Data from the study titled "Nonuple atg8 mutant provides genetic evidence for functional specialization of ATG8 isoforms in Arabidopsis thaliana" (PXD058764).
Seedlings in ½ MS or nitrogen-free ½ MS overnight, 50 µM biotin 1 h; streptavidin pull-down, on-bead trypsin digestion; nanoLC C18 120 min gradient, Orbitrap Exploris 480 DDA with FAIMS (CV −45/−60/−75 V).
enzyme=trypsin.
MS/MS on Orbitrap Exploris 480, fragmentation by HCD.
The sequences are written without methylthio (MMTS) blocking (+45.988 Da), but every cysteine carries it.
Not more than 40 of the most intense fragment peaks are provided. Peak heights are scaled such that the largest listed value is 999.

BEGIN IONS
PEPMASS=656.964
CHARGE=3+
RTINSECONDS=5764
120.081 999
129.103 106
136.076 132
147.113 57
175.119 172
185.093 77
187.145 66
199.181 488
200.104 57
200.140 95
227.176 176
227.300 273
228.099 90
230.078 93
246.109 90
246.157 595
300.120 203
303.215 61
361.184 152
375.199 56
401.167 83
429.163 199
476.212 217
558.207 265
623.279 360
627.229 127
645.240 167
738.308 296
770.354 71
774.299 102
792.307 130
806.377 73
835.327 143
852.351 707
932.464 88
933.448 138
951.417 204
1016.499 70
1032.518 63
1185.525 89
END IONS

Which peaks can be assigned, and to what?
175.119 is y(1) +R | 246.157 is y(2) +A | 361.184 is y(3) +D | 476.212 is y(4) +D | 623.279 is y(5) +F | 738.308 is y(6) +D | 852.351 is y(7) +N | 951.417 is y(8) +V | 1185.525 is y(10) +SF | 227.176 is b(2) +LL | 835.327 is y(7)-NH3 | 199.181 is a(2) | 185.093 is int PS | 230.078 is int ND | 300.120 is int PSD | 429.163 is int PSDE | 558.207 is int PSDEE | 645.240 is int PSDEES | 120.081 is Imm-F

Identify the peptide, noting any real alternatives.
LLPSDEESFVNDFDDAR [near certain]